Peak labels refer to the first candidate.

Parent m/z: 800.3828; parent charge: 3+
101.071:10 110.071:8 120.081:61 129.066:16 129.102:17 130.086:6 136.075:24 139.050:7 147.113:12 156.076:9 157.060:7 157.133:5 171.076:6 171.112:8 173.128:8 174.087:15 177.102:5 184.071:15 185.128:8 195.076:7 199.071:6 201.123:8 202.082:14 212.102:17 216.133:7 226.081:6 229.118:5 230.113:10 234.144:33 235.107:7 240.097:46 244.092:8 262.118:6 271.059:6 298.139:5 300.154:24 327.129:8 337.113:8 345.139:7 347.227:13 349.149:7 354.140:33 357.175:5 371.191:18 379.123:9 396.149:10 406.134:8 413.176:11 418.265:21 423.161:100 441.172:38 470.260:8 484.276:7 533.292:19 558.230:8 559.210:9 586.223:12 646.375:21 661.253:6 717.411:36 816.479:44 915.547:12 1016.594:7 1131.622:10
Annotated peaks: imm. Q (101.071) | imm. F (120.081) | y1-H2O (129.102) | y1-NH3 (130.086) | imm. Y (136.075) | y1 (147.113) | internal-AL-CO (157.133) | internal-VA (171.112) | internal-NS-CO (174.087) | internal-NS-H2O (184.071) | internal-AL (185.128) | y4-NH3(2+) (201.123) | internal-NS (202.082) | a2 (212.102) | y2-H2O (216.133) | internal-LD (229.118) | internal-TQ (230.113) | y2 (234.144) | internal-FS (235.107) | b2 (240.097) | internal-QD (244.092) | internal-GGF (262.118) | internal-ALD (300.154) | internal-TQD-H2O (327.129) | b3-NH3 (337.113) | internal-TQD (345.139) | y3 (347.227) | internal-GGFS (349.149) | b3 (354.140) | internal-ALDA (371.191) | a4 (413.176) | y4 (418.265) | b4-H2O (423.161) | b4 (441.172) | y5 (533.292) | b5-H2O (586.223) | y6 (646.375) | b6 (661.253) | y7 (717.411) | y8 (816.479) | y9 (915.547) | y10 (1016.594) | y11 (1131.622)
Possible peptides:
1. [-17.0265]-QQNSYGGFSSTQDTVVALDALSK, 0.99
Modifications: cyclisation to pyroglutamate on the N-terminus
Calculated monoisotopic mass: 2398.1288 Da
Precursor mass error: -0.9 ppm
Matched intensity: 83%
Backbone bonds with an ion: 15 of 22
Neutral mass: 2398.127 Da

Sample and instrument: Sample from Rattus norvegicus. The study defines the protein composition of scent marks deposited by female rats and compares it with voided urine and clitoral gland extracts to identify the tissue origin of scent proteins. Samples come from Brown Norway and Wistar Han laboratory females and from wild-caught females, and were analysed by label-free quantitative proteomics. Experimental condition: method: nanoLC-MS/MS, data-dependent acquisition, label-free. Protease for the digest: trypsin.